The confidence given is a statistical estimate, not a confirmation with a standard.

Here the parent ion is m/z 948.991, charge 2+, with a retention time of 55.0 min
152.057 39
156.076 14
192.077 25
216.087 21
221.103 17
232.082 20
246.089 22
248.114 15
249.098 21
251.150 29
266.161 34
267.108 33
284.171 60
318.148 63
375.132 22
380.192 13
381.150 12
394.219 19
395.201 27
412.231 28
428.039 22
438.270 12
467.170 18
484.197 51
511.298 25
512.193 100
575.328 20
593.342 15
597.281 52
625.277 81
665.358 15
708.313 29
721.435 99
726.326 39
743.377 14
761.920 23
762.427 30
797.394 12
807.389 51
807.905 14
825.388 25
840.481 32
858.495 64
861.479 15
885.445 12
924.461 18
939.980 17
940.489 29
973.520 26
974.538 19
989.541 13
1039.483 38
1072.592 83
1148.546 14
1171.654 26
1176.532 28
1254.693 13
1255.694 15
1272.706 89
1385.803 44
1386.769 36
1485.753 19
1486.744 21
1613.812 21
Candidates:
- MNEHLTVVDHPLVQHK, probability 0.99
Modified residues: none
Calculated monoisotopic mass: 1895.9676 Da
Bonds covered: 12 of 15
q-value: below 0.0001
Taxon: Ruegeria pomeroyi
Peak labels: 246.089 b2, 249.098 internal-EH-H2O, 251.150 internal-HL, 266.161 y2-H2O, 267.108 internal-EH, 284.171 y2, 375.132 b3, 380.192 internal-EHL, 381.150 internal-NEH, 394.219 y3-H2O, 395.201 y3-NH3, 412.231 y3, 438.270 internal-PLVQ, 484.197 a4, 511.298 y4, 512.193 b4, 575.328 internal-PLVQH, 597.281 a5, 625.277 b5, 708.313 b6-H2O, 721.435 y6, 726.326 b6, 743.377 b13^2+, 761.920 y13^2+, 762.427 y13^2+ 13C, 797.394 a7, 807.389 b7-H2O, 825.388 b7, 858.495 y7, 924.461 b8, 939.980 parent-H2O^2+, 940.489 parent-NH3^2+, 973.520 y8, 1039.483 b9, 1072.592 y9, 1148.546 a10, 1171.654 y10, 1176.532 b10, 1254.693 y11-H2O, 1255.694 y11-NH3, 1272.706 y11, 1385.803 y12, 1485.753 b13, 1613.812 b14

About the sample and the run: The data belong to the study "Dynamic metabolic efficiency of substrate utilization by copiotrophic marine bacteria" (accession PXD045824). The study's record names Alteromonas macleodii and Ruegeria pomeroyi DSS-3. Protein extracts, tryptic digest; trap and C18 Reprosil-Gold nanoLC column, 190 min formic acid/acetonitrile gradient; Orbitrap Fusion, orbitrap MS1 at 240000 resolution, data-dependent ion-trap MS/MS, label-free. Sample details: strain: DSS-3; material: cells; medium: glucose + acetate. For digestion, trypsin was used. Instrument used: Orbitrap Fusion.